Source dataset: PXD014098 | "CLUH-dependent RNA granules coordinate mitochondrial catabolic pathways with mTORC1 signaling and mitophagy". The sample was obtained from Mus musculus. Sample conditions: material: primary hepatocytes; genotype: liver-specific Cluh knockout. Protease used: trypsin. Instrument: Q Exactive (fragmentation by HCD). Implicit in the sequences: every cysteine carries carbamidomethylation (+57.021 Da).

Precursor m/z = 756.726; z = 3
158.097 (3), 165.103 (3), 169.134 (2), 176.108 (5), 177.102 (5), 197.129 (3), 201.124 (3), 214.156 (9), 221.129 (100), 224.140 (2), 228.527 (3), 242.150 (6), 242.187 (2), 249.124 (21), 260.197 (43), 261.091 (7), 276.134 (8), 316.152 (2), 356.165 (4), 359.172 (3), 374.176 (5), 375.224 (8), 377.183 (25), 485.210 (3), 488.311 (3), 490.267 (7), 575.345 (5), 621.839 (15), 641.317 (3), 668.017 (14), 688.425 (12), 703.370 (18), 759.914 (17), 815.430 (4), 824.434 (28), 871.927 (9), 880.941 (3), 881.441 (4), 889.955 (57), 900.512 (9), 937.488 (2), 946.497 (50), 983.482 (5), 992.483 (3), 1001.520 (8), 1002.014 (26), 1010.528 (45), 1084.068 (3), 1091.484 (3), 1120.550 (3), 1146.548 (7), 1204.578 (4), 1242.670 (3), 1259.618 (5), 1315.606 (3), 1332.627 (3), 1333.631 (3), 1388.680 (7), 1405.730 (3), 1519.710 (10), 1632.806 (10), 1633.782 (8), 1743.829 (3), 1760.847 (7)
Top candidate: TFQLMELYGREPDLSLDIK, near certain, 99%
Mods: none; Chemical formula: C102H162N24O32S; Theoretical neutral mass: 2267.1508 Da; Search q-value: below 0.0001; Source protein: Major urinary protein 3 (Mup3, P04939); Protein's organism: Mus musculus; Order not shown by the fragments: G9-E11, P12-D13, I18-K19
What each peak is: y2 (260.197), y3 (375.224), y4 (488.311), y5 (575.345), y6 (688.425), y8 (900.512), y11 (1242.670), y11^2 (621.839), y12 (1405.730), y12^2 (703.370), y13^2 (759.914), y14^2 (824.434), y15^2 (889.955), y16^2 (946.497), y17^2 (1010.528), y18^2 (1084.068), b2 (249.124), b3 (377.183), b4 (490.267), y2-H2O (242.187), y14-H2O^2 (815.430), y15-NH3^2 (881.441), y16-H2O^2 (937.488), y17-H2O^2 (1001.520), y17-NH3^2 (1002.014), b3-H2O (359.172), a2 (221.129), int(LS) (201.124), int(QL-CO) (214.156), int(QL) (242.150), int(ME) (261.091), int(FQ) (276.134), int(DLS) (316.152), int(LME-H2O) (356.165), int(LME) (374.176), int(PDLSLD) (641.317)